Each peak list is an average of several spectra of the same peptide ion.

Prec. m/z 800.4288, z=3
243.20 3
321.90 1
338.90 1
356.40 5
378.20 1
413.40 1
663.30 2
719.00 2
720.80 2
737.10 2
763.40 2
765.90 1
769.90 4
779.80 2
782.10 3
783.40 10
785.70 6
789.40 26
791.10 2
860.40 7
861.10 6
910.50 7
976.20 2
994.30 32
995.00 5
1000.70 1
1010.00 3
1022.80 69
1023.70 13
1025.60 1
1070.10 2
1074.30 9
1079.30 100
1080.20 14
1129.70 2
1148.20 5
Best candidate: NQLGPAVGLLSLFISHDFTQNK (90%)
Modified residues: none
Calculated mass: 2398.2645 Da
Matched intensity: 60%
Bond coverage: 4 of 21
From protein: E3 ubiquitin-protein ligase ptr1 (ptr1, O13834)
Order taken from the database: N1-Q2, P5-V7, G8-K22
Ion assignments: 860.40 -> y15^2 | 994.30 -> y18^2 | 1022.80 -> y19^2 | 1079.30 -> y20^2 | 356.40 -> b3

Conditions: Source organism: Schizosaccharomyces pombe. Dissociation method: CID. Fragments were measured at unit resolution, so match them within 0.5 m/z.